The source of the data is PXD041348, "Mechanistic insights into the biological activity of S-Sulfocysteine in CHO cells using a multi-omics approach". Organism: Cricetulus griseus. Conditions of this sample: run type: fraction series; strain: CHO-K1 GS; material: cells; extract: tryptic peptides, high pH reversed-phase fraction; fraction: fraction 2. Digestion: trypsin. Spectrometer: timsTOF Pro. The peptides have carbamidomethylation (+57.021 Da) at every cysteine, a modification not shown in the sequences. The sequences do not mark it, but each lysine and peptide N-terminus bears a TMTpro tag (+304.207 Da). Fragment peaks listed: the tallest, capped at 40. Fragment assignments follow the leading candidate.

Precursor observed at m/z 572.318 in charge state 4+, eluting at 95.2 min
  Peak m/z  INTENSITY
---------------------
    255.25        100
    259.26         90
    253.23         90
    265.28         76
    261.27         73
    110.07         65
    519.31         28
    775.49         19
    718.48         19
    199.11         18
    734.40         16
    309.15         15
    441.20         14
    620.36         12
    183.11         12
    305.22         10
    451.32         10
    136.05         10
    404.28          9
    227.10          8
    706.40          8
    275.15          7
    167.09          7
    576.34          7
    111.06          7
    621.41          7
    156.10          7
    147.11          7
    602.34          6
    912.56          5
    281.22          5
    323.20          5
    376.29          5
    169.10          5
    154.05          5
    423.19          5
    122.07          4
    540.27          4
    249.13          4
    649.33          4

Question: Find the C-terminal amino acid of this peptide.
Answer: K = lysine.

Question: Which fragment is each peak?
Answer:
m/z 451.32: y(1) +K
m/z 718.48: y(4) +PGL
m/z 775.49: y(5) +G
m/z 912.56: y(6) +H
m/z 404.28: b(1) +V
m/z 519.31: b(2) +D
m/z 620.36: b(3) +T
m/z 734.40: b(4) +N
m/z 602.34: b(3)-18
m/z 376.29: a(1)
m/z 706.40: a(4)
m/z 441.20: int. PEVD
m/z 110.07: immonium H

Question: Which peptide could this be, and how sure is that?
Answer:
* VDTNTPEVDVHGPGLK | 99%

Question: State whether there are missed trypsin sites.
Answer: No missed sites.

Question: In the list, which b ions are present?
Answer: b1, b2, b3 and b4.

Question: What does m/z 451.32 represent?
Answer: Identity of m/z 451.32: y(1) - the last residue (K), charge 1+.